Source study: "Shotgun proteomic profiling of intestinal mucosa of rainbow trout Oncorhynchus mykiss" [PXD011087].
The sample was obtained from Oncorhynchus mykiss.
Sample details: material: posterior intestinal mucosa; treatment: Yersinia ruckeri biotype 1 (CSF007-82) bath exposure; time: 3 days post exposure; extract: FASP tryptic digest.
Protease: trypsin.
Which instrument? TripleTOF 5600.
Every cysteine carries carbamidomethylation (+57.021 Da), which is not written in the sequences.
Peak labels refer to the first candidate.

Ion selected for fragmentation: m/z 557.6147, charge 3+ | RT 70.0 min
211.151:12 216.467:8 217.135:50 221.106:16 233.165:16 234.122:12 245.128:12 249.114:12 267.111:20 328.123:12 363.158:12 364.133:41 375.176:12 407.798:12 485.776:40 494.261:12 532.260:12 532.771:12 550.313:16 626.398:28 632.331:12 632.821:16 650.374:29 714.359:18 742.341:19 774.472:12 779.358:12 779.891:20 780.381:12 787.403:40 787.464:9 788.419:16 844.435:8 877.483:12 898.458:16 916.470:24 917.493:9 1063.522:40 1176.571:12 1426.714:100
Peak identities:
650.37  y(5)
916.47  y(7) +EH
1063.52  y(8) +F
532.26  y(8)(2+)
632.33  y(10)(2+) +SI
1426.71  y(11) +Y
245.13  b(2) +IM
898.46  y(7)-H2O
217.14  a(2)
Putative IDs:
- IMYSIFEHTFQVR: fairly confident, 90%
Mods: none
Elemental formula: C78H115N19O20S
Mass error: -3.8 ppm
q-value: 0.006
Observed mass: 1669.822 Da